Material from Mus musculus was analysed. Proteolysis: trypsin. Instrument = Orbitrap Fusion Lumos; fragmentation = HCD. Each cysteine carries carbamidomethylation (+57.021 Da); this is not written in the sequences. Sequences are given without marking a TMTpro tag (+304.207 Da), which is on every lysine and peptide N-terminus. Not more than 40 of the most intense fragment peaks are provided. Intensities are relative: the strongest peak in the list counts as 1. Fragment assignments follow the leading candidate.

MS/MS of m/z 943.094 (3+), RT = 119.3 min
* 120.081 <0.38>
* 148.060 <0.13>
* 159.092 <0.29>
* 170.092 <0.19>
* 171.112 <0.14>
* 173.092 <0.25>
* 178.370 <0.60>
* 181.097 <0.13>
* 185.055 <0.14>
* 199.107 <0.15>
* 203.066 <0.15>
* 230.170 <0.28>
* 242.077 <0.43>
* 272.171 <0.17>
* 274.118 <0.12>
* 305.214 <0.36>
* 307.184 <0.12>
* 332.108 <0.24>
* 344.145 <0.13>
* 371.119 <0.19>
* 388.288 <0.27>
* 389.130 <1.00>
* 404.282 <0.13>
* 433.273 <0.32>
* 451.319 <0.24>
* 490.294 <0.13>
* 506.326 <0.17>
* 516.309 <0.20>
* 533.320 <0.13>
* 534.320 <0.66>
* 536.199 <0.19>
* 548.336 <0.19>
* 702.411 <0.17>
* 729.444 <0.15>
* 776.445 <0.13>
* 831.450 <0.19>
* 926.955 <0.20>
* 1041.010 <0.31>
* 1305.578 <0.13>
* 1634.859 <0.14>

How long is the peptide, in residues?
The peptide has 20 residues.

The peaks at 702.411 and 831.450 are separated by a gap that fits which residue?
With a residue mass of 129.043, glutamate (E) matches the gap of 129.039.

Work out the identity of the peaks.
148.060: y1 +E, 433.273: b2 +GA, 534.320: b3 +T, 702.411: b5 +PA, 831.450: b6 +E, 1305.578: b10, 926.955: b12^2+ +KD, 1041.010: b14^2+ +ID, 332.108: y3-H3PO4, 389.130: y4-H3PO4, 536.199: y5-H3PO4, 516.309: b3-H2O, 506.326: a3, 171.112: internal TP-CO, 173.092: internal AT, 181.097: internal TP-H2O, 199.107: internal TP, 344.145: internal DID, 548.336: internal DK, 776.445: internal DKDI, 120.081: Imm-F, 305.214: cleaved tag

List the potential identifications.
{"GATPAEDDEDKDIDLFGS[Phospho]DE": "99%"}

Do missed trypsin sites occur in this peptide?
Cleavage was missed after K11, for a total of 1.

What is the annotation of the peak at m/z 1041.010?
At m/z 1041.010: b14^2+, corresponding to the first 14 residues (GATPAEDDEDKDID), charge 2+.

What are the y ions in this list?
y1.

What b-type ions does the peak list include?
b2, b3, b5, b6, b10, b12 and b14.